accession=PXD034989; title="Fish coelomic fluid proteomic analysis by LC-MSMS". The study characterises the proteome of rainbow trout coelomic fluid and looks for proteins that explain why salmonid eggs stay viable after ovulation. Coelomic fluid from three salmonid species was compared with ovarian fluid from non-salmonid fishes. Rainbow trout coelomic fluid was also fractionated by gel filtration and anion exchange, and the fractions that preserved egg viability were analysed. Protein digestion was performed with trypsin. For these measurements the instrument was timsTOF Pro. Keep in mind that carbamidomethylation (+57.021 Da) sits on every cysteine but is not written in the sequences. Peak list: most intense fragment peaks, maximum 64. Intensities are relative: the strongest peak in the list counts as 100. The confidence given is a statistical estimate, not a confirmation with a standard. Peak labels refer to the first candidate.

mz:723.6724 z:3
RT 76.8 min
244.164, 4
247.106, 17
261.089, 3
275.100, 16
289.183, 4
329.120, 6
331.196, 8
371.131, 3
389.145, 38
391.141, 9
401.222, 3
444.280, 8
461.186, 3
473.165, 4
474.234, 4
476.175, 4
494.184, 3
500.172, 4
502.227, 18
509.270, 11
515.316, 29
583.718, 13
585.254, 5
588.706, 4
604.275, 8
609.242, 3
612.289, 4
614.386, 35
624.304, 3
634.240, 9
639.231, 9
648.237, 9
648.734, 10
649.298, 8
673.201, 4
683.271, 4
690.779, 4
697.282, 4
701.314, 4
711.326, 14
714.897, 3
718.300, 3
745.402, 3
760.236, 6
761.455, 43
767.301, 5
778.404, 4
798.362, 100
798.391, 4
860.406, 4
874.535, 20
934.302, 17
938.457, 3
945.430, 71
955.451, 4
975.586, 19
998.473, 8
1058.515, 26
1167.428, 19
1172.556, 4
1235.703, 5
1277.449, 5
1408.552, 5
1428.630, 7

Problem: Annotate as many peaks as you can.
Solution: 244.16 y2 +PK | 331.20 y3 +S | 444.28 y4 +L | 515.32 y5 +A | 614.39 y6 +V | 761.46 y7 +F | 874.54 y8 +L | 975.59 y9 +T | 1235.70 y11 +PY | 934.30 b8 | 648.24 b11 2+ +PYT | 1408.55 b12 +L | 588.71 b10-H2O 2+ | 1277.45 b11-H2O | 639.23 b11-H2O 2+ | 648.73 b11 2+ 13C

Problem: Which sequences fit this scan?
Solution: SSSCMEHDPYTLFVALSPK (99%)